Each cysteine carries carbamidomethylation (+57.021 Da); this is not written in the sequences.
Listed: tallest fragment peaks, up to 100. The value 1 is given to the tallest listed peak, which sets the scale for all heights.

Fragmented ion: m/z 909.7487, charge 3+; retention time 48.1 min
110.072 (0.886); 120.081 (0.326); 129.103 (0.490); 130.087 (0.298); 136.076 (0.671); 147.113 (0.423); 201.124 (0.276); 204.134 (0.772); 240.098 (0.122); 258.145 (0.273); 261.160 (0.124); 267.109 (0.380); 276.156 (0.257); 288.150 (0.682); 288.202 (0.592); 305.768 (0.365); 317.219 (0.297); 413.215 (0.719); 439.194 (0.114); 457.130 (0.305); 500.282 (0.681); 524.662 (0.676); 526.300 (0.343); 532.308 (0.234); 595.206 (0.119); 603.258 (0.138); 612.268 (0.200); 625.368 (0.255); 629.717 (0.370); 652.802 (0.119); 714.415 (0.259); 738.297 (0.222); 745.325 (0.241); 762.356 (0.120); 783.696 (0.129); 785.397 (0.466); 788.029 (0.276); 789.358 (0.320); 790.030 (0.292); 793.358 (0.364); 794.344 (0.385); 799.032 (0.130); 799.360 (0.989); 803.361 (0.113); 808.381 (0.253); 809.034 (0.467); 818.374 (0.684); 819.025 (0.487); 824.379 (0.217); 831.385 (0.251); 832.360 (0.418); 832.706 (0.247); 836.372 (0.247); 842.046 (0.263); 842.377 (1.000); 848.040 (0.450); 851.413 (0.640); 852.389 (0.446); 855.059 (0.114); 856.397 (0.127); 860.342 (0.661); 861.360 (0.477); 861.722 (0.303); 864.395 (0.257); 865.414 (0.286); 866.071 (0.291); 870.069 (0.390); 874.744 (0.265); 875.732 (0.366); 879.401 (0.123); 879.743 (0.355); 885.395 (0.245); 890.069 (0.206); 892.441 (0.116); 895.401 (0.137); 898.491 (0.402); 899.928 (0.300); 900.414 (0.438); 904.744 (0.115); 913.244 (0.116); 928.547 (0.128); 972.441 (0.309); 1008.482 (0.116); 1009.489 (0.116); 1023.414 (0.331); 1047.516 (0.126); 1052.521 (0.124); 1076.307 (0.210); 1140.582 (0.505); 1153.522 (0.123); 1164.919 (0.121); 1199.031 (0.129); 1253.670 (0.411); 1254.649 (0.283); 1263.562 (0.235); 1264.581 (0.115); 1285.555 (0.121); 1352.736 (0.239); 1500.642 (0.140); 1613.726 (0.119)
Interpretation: RMPCAEDYLSVVLNQLCVLHEK plus an iron(III) ion in place of three protons (+52.911 Da), site not determined
Estimated confidence: 0.90
Not ruled out: none
Source protein: Albumin (ALB, P02768)
Position in protein: 469-490
Assigned peaks: 110.072 = imm H, 413.215 = y(3), 288.150 = b(2), 136.076 = imm Y, 1140.582 = y(9), 129.103 = y(1)-H2O, 785.397 = y(6), 147.113 = y(1), 1253.670 = y(10), 898.491 = y(7), 794.344 = b(13)(2+), 629.717 = b(10)-H2O(2+), 526.300 = y(4), 457.130 = b(7)(2+), 130.087 = y(1)-NH3, 258.145 = y(2)-H2O, 276.156 = y(2), 625.368 = y(5), 745.325 = b(6), 1352.736 = y(11), 1076.307 = b(8), 595.206 = b(9)(2+), 913.244 = b(7)

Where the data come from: Source species: Homo sapiens. The protease here was trypsin. The experiment used Q Exactive as its mass spectrometer.